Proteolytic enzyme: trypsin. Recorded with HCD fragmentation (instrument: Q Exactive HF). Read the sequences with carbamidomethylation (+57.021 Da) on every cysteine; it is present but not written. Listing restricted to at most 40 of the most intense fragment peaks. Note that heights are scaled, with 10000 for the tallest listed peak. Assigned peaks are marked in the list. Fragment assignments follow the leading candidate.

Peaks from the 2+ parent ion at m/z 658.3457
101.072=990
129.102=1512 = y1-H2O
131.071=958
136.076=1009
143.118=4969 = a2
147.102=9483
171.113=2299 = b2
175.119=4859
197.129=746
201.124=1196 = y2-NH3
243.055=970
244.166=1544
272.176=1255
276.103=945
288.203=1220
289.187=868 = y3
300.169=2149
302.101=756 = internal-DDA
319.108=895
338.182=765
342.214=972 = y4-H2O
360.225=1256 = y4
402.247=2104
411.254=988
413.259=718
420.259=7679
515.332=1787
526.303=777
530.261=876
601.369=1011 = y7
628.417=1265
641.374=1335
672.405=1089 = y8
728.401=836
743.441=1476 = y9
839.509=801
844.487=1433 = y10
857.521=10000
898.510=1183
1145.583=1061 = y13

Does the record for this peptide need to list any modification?
No, none.

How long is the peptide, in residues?
Peptide length = 15 residues.

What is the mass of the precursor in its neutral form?
It is 1314.677 Da, since (m/z − 1.00728) × 2 gives that value.

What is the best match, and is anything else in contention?
AVDDATAAGAIAAAK
How sure: confident, 99%
Alternatives: n/a

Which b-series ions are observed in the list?
b2.

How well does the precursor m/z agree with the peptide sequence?
The calculated value is m/z 658.3462, and the resulting error is -0.8 ppm.